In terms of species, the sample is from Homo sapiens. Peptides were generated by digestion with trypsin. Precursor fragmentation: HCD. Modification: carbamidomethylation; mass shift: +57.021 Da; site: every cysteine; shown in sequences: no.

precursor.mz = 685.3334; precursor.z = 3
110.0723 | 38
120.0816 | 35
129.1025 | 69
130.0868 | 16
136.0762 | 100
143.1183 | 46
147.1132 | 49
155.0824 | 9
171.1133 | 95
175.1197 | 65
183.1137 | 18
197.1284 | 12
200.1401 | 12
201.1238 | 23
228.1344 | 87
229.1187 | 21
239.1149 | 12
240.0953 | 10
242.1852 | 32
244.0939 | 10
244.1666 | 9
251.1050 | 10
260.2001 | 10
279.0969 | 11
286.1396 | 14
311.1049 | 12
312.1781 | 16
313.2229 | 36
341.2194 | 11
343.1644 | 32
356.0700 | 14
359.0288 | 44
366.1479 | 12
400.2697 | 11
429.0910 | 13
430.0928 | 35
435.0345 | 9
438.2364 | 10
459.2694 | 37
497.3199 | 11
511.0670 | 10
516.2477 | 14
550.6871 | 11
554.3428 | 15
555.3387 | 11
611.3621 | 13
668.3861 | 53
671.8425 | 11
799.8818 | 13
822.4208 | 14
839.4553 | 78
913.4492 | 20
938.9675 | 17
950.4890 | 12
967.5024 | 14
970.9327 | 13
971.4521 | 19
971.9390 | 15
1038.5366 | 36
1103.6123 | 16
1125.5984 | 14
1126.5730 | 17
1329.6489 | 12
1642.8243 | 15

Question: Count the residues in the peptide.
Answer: 20 residues.

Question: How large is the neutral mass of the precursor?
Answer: It comes to 2052.978 Da, via (m/z − 1.00728) × 3.

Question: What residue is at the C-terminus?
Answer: Lysine, K.

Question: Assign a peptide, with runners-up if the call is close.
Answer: LGGLDYM[Oxidation]YSAQGNGGGPPRK
Assignment confidence: very strong

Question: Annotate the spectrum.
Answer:
Y immonium 136.0762
b2 171.1133
b3 228.1344
y9 839.4553
y1-H2O 129.1025
y7 668.3861
y1 147.1132
a2 143.1183
a4 313.2229
y11 1038.5366
internal-GGLD 343.1644
internal-LD-CO 201.1238
internal-LD 229.1187
y1-NH3 130.0868
y5 554.3428
y10 967.5024
internal-GLD 286.1396
y12 1125.5984
y9-NH3 822.4208
y6 611.3621
y15²⁺ 799.8818
y19²⁺ 970.9327
y10-NH3 950.4890
a3 200.1401
internal-YM[Oxidation] 311.1049
b4 341.2194
y4 497.3199
y3 400.2697
internal-DY 279.0969
internal-YS 251.1050
b5-H2O 438.2364
internal-GP 155.0824

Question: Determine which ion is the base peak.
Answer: The peak at m/z 136.0762 belongs to Y immonium, i.e. the immonium ion of tyrosine.

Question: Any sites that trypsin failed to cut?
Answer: No cut occurred after R19, so the count is 1.

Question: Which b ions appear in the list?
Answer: b2, b3 and b4.